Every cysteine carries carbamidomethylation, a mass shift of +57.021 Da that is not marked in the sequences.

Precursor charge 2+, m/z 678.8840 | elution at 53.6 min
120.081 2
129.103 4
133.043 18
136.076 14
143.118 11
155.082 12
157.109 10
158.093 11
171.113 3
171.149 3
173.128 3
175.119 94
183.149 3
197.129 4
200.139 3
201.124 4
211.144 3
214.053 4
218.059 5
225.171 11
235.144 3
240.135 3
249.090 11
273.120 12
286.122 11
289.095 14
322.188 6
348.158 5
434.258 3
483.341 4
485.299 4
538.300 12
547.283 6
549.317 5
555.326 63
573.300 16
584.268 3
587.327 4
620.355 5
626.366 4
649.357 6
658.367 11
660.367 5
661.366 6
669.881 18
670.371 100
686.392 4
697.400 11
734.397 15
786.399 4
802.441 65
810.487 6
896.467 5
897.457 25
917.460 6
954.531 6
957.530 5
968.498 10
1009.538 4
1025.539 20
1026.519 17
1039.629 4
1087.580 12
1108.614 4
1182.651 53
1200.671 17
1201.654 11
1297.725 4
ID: RLGLDAALGSIDR
Confidence in the match: very strong, 99%
Other contenders: none
Mods: none
Formula: C57H101N19O19
Theoretical neutral mass: 1355.7521 Da
Cleavages seen: 10 of 12
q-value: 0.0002
Measured neutral mass: 1355.753 Da
Peak identities: 175.119 y1; 547.283 y5; 660.367 y6; 802.441 y8; 917.460 y9; 1087.580 y11; 1200.671 y12; 555.326 b5; 626.366 b6; 697.400 b7; 810.487 b8; 434.258 b9^2+; 954.531 b10; 1182.651 b12; 157.109 y1-18; 158.093 y1-17; 273.120 y2-17; 538.300 b5-17; 669.881 p-18^2+; 670.371 p-17^2+; 173.128 internal SI-28; 201.124 internal SI
Likely also present: GLCGAYNANIFR (2+, m/z 678.33): 171.113 b2; 322.188 y2; 549.317 y4; 620.355 y5; 734.397 y6; 897.457 y7; 968.498 y8

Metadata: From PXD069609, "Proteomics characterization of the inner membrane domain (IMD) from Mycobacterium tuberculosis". The sample derives from Mycobacterium tuberculosis TBR27. The sample: material: inner membrane domain fraction; medium: Middlebrook 7H9 with OADC. Digestion: trypsin. Instrument for these spectra: Q Exactive.